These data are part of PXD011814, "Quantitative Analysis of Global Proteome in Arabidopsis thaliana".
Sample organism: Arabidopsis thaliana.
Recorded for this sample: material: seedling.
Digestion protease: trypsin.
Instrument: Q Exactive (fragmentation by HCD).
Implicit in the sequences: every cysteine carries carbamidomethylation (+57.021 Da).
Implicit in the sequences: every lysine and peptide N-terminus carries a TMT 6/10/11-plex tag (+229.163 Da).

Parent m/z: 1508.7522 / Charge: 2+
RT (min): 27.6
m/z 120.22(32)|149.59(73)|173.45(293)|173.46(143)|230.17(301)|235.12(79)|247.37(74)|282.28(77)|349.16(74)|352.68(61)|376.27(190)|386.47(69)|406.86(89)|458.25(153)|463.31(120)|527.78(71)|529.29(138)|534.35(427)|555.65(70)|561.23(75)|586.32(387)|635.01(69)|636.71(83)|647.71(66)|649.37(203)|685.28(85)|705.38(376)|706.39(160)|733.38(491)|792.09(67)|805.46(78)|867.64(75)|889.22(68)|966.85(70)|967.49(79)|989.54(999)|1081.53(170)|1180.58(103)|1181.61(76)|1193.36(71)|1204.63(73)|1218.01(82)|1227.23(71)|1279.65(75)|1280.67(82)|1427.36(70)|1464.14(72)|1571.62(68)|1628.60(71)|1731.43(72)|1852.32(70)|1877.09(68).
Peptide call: NNAGFPHNVVFDEDEIPSGVDASK (99%)
Mods: only the fixed ones; Monoisotopic mass: 3015.4980 Da; Precursor error: -2.7 ppm; Share of listed intensity explained: 61%; Bond coverage: 14 of 23; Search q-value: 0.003; Order not shown by the fragments: N1-N2, P6-H7, F11-I16, P17-S18, G19-V20
Marked peaks: {"376.27": "y1", "463.31": "y2", "534.35": "y3", "649.37": "y4", "805.46": "y6", "989.54": "y8", "458.25": "b2", "529.29": "b3", "586.32": "b4", "733.38": "b5", "967.49": "b7", "1081.53": "b8", "1180.58": "b9", "1279.65": "b10", "705.38": "a5", "235.12": "int PH", "349.16": "int PHN", "230.17": "cleaved tag"}